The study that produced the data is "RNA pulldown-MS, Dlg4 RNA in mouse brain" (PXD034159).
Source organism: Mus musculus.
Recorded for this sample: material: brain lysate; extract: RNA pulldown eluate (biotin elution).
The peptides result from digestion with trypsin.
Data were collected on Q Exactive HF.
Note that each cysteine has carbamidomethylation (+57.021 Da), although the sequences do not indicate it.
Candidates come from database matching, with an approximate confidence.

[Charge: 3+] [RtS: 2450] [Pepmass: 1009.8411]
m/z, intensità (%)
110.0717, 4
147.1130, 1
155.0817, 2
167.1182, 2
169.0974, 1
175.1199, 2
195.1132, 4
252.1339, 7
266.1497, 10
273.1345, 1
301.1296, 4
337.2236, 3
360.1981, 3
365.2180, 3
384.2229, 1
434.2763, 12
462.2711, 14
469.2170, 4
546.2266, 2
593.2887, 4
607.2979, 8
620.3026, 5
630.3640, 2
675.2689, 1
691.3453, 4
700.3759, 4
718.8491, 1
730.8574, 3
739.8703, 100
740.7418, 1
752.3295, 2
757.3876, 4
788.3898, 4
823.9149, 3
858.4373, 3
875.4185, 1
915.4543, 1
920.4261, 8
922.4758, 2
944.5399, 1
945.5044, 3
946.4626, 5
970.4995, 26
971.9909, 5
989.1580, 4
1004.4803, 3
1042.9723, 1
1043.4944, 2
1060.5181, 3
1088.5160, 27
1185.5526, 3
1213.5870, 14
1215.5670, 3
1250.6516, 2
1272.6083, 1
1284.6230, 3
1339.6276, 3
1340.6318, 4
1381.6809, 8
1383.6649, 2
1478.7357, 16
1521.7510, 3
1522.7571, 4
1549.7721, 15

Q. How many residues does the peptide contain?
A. Peptide length = 33 residues.

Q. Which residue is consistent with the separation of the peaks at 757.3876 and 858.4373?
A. With a residue mass of 101.0477, threonine (T) matches the gap of 101.0497.

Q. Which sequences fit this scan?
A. HYPAPEGPAPAPPGPLPPAPNSGTGPSGVAGGR (firm)

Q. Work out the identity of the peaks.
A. y17++ (739.8703), b11 (1088.5160), y22++ (970.4995), y17 (1478.7357), b16 (1549.7721), y14 (1213.5870), int. PPGPL (462.2711), int. PAP (266.1497), y16 (1381.6809), b9 (920.4261), y14++ (607.2979), int. PPG (252.1339), y16++ (691.3453), b12++ (593.2887), y9 (757.3876), imm(H) (110.0717), int. PP (195.1132), b2 (301.1296), b14 isotope (1340.6318), y8 (700.3759), b4 (469.2170), b14 (1339.6276), b17++ (823.9149), int. PGPL (365.2180), y4 (360.1981), a11 (1060.5181), b12 (1185.5526), y17-H2O++ (730.8574), y10 (858.4373), y15 (1284.6230), b7 (752.3295), y1 (175.1199), int. GP (155.0817), int. PP-CO (167.1182), b15++ (718.8491), y11 (915.4543), int. PA (169.0974), a2 (273.1345)

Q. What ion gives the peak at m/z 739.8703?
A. The identity of the m/z 739.8703 peak is y17++: the last 17 residues (PPAPNSGTGPSGVAGGR), charge 2+.

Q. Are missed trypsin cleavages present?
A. No, none.